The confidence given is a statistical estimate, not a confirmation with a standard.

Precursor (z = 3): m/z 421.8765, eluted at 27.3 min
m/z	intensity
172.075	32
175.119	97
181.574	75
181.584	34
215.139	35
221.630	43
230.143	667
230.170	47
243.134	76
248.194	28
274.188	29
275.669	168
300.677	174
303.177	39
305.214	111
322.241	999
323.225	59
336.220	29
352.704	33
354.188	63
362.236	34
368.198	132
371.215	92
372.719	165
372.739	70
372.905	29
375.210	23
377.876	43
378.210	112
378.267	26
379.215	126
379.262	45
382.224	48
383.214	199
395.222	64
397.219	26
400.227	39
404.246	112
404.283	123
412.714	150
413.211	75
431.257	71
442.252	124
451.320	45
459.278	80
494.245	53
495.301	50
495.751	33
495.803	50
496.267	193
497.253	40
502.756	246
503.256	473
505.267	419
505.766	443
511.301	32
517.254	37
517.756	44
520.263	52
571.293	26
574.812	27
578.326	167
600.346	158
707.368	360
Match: (+304.21)-GS(+79.97)FEAGRR, probability 0.99
Mods: a TMTpro tag on the N-terminus and phosphorylation on S2; Molecular formula: C44[13C]7H84N15[15N]2O18P; Monoisotopic mass: 1262.6093 Da; Explained intensity: 28%; Bonds covered: 4 of 7; Protein match: Sarcoplasmic/endoplasmic reticulum calcium ATPase regulator ARLN (Arln, Q99M08); Position in protein: 18-25; Organism: Mus musculus; Order not fixed by the main ion series: F3-E4, A5-R7
What each peak is:
- y4^2, 230.143
- b4-H3PO4, 707.368
- b7-H3PO4^2, 496.267
- b3-H3PO4, 578.326
- y6^2, 368.198
- y4-NH3, 442.252
- tag ion, 305.214
- y1, 175.119
- y3-NH3, 371.215
- y4, 459.278
- b2-H3PO4, 431.257
- y4-NH3^2, 221.630
- b1, 362.236
- y5-NH3, 571.293

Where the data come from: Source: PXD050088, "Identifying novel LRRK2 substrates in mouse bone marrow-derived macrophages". Species of origin: Mus musculus. Conditions of this sample: material: bone marrow-derived macrophages. Enzyme: trypsin. Measured on Orbitrap Eclipse (CID).